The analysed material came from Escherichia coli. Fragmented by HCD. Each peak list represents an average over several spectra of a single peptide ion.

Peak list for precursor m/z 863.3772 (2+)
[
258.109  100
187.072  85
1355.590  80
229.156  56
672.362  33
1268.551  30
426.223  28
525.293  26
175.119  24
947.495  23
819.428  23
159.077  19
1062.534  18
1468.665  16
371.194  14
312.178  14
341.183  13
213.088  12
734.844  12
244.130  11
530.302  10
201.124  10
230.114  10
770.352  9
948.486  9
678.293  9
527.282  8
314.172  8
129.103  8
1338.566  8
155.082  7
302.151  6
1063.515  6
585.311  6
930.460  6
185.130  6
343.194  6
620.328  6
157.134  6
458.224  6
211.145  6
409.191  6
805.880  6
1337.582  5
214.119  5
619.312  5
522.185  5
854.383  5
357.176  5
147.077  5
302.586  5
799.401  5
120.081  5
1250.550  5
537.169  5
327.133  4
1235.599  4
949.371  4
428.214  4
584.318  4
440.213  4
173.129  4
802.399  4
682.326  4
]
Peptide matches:
* DAALSC[+57.0215]D[+45.9877]QFFVNHR 0.99
PTMs: carbamidomethylation on C6 and methylthio (MMTS) blocking on D7
Protein: Small ribosomal subunit protein uS2 (rpsB, P0A7V0)
Residues whose order the peaks leave open: C6-D7
Peak labels:
- Imm-F, 120.081
- int. AL-CO, 157.134
- a2, 159.077
- int. LS-CO, 173.129
- y1, 175.119
- int. AL, 185.130
- b2, 187.072
- int. LS, 201.124
- int. VN, 214.119
- a3, 230.114
- b3, 258.109
- y2, 312.178
- a4, 343.194
- b4, 371.194
- y3-NH3, 409.191
- y3, 426.223
- b5-H2O, 440.213
- b5, 458.224
- y4, 525.293
- y5, 672.362
- y10++, 678.293
- y11++, 734.844
- y12++, 770.352
- y6-NH3, 802.399
- y13++, 805.880
- y6, 819.428
- parent-H2O++, 854.383
- y7-NH3, 930.460
- y7, 947.495
- y7 isotope, 948.486
- y9-H2O, 1250.550
- y9, 1268.551
- y10-H2O, 1337.582
- y10-NH3, 1338.566
- y10, 1355.590
- y11, 1468.665